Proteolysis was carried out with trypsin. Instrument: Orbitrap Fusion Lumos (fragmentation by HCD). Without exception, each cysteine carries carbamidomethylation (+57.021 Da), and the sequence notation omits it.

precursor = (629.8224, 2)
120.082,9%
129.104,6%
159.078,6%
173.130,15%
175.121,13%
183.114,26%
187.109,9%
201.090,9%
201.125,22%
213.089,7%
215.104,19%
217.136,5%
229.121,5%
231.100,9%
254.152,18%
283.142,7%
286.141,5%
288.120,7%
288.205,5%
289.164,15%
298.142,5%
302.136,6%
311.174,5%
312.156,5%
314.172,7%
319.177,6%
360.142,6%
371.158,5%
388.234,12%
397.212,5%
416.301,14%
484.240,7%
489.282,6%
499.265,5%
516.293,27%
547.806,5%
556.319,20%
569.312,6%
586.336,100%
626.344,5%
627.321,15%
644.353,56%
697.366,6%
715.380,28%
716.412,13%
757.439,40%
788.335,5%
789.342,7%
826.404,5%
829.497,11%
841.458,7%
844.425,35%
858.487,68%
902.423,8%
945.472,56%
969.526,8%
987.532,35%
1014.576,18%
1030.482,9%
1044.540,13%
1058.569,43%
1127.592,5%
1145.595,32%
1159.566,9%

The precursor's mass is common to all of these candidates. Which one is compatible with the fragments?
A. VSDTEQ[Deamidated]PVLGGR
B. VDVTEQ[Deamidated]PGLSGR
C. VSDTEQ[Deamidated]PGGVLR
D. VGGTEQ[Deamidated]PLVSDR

B, namely VDVTEQ[Deamidated]PGLSGR.

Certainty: 99%
Peak identities: 175.12 y(1); 187.11 a(2); 215.10 b(2); 314.17 b(3); 319.18 y(3); 360.14 TEQ[Deamidated] internal; 397.21 b(4)-18; 489.28 y(5); 569.31 y(6)-17; 586.34 y(6); 697.37 y(7)-18; 715.38 y(7); 844.43 y(8); 945.47 y(9); 1044.54 y(10); 1159.57 y(11)